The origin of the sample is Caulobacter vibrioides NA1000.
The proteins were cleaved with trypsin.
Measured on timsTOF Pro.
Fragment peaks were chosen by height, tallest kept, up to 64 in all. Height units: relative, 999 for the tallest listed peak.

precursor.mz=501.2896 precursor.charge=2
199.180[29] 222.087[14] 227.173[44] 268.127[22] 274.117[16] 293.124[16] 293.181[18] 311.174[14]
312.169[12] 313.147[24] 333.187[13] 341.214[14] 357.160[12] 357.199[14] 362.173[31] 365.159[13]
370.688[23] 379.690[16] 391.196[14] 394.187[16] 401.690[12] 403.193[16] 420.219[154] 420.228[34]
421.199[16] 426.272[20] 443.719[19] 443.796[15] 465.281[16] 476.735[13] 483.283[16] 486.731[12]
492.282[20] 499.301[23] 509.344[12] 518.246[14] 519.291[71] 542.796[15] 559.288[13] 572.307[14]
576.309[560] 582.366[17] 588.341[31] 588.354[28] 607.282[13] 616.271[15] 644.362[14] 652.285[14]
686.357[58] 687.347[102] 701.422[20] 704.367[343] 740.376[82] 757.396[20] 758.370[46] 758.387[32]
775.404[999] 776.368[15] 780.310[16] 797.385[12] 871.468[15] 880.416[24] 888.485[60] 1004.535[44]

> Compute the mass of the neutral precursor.
1000.565 Da, the result of (m/z minus 1.00728) times 2.

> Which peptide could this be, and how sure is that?
LIAQGVSSAR
Probability: 99%

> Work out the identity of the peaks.
775.404 (y8), 576.309 (y6), 704.367 (y7), 420.219 (y4), 687.347 (y7-NH3), 519.291 (y5), 888.485 (y9), 686.357 (y7-H2O), 227.173 (b2), 758.387 (y8-NH3), 199.180 (a2), 426.272 (b4), 757.396 (y8-H2O), 492.282 (precursor-H2O++), 582.366 (b6), 379.690 (y8-NH3++), 465.281 (b5-H2O), 403.193 (y4-NH3), 871.468 (y9-NH3), 333.187 (y3), 559.288 (y6-NH3)